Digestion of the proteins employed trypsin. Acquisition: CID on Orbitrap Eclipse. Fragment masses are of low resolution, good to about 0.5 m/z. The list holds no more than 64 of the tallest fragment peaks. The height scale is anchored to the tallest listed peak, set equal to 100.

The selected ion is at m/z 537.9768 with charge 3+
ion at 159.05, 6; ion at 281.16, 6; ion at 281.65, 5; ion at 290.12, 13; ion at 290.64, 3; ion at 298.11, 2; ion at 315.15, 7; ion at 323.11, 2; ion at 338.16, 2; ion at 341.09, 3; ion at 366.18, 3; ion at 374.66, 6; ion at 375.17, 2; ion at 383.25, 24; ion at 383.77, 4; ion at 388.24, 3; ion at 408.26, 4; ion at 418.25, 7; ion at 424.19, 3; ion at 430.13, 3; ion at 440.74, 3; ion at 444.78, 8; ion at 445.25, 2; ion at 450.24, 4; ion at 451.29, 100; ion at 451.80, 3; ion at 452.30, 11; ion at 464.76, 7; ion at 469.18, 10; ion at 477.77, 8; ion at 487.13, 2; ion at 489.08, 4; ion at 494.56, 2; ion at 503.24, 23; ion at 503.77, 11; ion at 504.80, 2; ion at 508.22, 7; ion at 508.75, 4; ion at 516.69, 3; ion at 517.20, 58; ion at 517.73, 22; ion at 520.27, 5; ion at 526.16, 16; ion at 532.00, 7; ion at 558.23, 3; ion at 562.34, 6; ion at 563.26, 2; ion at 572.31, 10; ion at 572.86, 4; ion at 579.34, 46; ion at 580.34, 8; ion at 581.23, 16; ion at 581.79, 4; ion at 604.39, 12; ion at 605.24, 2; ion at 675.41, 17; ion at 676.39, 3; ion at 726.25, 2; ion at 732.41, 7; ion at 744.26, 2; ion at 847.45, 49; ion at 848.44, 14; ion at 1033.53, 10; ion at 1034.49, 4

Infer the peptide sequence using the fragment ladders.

Neutral precursor mass: 1610.909 Da, from m/z 537.9768 at charge 3+.

b ions: N-terminus first, starting mass one proton (1.007):
b1 418.25: +417.24 = L/I with the terminal +304.21
b2 604.39: +186.14 = W
b3 675.41: +71.02 = A
b4 732.41: +57.00 = G
b5 847.45: +115.04 = D
b6 1033.53: +186.08 = W
Remaining mass between the last b ion and MH+ - H2O: 560.38 = tentatively K(+304.21) + Q, order unknown

Result: [TMTpro]-LWAGDW[560.38], incomplete where a mass is shown. Mass does not tell L from I, so L stands for either.

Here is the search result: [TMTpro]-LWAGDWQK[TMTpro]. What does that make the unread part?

- QK[TMTpro]: calculated 560.361, observed 560.38
The whole peptide comes to 1610.907 Da, against 1610.909 measured.

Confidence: 0.99
Labelled peaks: {"159.05": "Imm-W", "290.12": "y2++", "383.25": "y3++", "418.25": "b1+", "424.19": "b5++", "440.74": "y4++", "451.29": "y1+", "469.18": "y5++", "517.20": "b6++", "562.34": "y2-NH3+", "563.26": "y2-NH3+ M+1", "572.31": "b7-H2O++", "579.34": "y2+", "580.34": "y2+ M+1", "581.23": "b7++", "604.39": "b2+", "605.24": "b2+ M+1", "675.41": "b3+", "676.39": "b3+ M+1", "732.41": "b4+", "847.45": "b5+", "848.44": "b5+ M+1", "1033.53": "b6+", "1034.49": "b6+ M+1"}